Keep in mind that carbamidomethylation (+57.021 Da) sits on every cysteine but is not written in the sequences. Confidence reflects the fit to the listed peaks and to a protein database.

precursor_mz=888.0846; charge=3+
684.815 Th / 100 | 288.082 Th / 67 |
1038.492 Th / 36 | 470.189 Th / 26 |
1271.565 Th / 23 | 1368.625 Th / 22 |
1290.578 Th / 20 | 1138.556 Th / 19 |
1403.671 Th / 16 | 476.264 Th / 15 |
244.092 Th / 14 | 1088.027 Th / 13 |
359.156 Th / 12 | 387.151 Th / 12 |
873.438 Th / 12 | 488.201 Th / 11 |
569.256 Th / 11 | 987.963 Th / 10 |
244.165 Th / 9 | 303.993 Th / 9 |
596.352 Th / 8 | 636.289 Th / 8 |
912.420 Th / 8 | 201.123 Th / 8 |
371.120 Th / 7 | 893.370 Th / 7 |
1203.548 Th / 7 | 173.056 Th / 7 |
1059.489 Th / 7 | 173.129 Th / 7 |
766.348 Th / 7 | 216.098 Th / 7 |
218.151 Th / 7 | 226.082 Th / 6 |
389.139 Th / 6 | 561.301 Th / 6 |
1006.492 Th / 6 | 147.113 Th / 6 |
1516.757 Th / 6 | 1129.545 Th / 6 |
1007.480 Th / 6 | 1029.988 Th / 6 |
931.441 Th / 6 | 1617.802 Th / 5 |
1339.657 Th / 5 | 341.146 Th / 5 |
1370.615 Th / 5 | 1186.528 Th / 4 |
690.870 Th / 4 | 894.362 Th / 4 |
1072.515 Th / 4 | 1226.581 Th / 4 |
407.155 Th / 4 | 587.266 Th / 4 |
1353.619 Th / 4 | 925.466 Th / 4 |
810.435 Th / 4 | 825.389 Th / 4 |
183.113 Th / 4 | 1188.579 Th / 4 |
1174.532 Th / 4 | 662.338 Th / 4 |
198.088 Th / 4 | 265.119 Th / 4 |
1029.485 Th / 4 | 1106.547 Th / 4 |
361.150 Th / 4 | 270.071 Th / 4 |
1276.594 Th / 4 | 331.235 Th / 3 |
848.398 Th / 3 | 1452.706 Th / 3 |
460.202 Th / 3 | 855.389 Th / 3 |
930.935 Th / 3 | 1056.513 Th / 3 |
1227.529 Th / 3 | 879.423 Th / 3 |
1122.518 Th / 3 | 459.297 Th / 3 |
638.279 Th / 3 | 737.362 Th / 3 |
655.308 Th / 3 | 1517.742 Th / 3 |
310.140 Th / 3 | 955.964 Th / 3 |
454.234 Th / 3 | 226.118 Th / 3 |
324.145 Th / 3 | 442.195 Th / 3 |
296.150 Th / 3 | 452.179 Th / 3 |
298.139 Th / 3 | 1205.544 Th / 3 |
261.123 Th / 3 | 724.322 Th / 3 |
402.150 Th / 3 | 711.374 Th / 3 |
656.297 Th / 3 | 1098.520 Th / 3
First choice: DGDVTVTNDGATILSMM[+15.9949]DVDHQIAK, 65% or DGDVTVTNDGATILSM[+15.9949]MDVDHQIAK, 35%
Source protein: T-complex protein 1 subunit epsilon (CCT5, F1MWD3); Residues: 65-89; Taxon: Bos taurus
Peak annotations (top candidate):
* 147.11 = y_1
* 218.15 = y_2
* 331.24 = y_3
* 459.30 = y_4
* 596.35 = y_5
* 711.37 = y_6
* 810.44 = y_7
* 925.47 = y_8
* 1072.52 = y_9
* 1203.55 = y_10
* 1290.58 = y_11
* 1403.67 = y_12
* 1516.76 = y_13
* 1617.80 = y_14
* 873.44 = y_16^2+
* 930.94 = y_17^2+
* 987.96 = y_18^2+
* 1038.49 = y_19^2+
* 1088.03 = y_20^2+
* 1138.56 = y_21^2+
* 173.06 = b_2
* 288.08 = b_3
* 387.15 = b_4
* 488.20 = b_5
* 587.27 = b_6
* 201.12 = y_2-17
* 454.23 = y_8-18^2+
* 1186.53 = y_10-17
* 1226.58 = y_11-64
* 955.96 = y_18-64^2+
* 1006.49 = y_19-64^2+
* 1029.49 = y_19-18^2+
* 1029.99 = y_19-17^2+
* 1106.55 = y_21-64^2+
* 1129.55 = y_21-18^2+
* 270.07 = b_3-18
* 470.19 = b_5-18
* 569.26 = b_6-18
* 359.16 = a_4
* 460.20 = a_5
* 198.09 = internal TN-18
* 216.10 = internal TN
* 931.44 = y_17^2+ iso1
Probable second peptide in the scan: ENYPPDFSYADFGPR (2+, m/z 887.89): b_2 244.09, b_3 407.16, y_4 476.26, y_7 825.39, y_8 912.42, y_9 1059.49, y_11 1271.57, y_12 1368.63

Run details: The specimen is from Bos taurus. Recorded for this sample: material: testes parenchyma. Peptides were produced with trypsin as the protease. MS2 spectra: HCD, acquired on Q Exactive.